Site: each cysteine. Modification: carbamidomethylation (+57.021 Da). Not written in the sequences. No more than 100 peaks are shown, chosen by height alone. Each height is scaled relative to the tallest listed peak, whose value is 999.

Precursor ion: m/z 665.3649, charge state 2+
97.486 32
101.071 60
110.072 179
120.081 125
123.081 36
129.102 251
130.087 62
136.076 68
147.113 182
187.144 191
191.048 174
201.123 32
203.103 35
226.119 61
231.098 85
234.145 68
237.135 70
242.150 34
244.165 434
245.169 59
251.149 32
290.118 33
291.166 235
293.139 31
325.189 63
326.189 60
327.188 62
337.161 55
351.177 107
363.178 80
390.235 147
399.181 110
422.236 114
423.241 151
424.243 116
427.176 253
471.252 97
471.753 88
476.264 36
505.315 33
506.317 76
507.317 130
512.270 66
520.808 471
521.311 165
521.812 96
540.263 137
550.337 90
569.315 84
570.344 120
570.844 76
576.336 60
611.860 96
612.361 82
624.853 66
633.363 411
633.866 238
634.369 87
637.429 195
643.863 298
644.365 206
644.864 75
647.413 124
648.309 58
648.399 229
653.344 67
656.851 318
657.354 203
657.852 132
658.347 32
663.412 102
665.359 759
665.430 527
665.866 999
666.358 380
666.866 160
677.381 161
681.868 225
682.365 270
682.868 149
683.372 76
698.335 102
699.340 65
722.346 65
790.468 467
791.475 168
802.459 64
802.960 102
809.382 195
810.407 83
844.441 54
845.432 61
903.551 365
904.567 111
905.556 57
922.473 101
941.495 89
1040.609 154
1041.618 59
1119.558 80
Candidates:
1) [Carbamyl]-M[Oxidation]VHILTSVVGSK (0.99)
Precursor error: +2.3 ppm | Matched intensity: 52% | Cleavages seen: 10 of 11 | Species: Homo sapiens | Stretches of unproven order: S7-V8
Annotation: 110.07: Imm-H; 129.10: y1-H2O; 130.09: y1-NH3; 147.11: y1; 191.05: b1; 226.12: b2-CH4SO; 234.15: y2; 290.12: b2; 291.17: y3; 363.18: b3-CH4SO; 390.24: y4; 399.18: a3; 427.18: b3; 476.26: b4-CH4SO; 520.81: y10++; 521.31: y10++ isotope; 521.81: y10++ 2nd isotope; 540.26: b4; 570.34: y11++; 570.84: y11++ isotope; 576.34: y6; 633.36: p-CH4SO++; 633.87: p-CH4SO++ isotope; 634.37: p-CH4SO++ 2nd isotope; 653.34: b5; 656.85: p-NH3++; 657.35: p-NH3++ isotope; 657.85: p-NH3++ 2nd isotope; 658.35: p-NH3++ 3rd isotope; 665.36: p++; 665.87: p++ isotope; 677.38: y7; 790.47: y8; 791.48: y8 isotope; 903.55: y9; 922.47: b8-H2O; 1040.61: y10; 1041.62: y10 isotope

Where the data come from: The sample material stems from Homo sapiens. Sample details: strain: U2OS; extract: His10-SUMO-2 conjugate purification (denaturing). Proteolysis: trypsin. The experiment used HCD for fragmentation.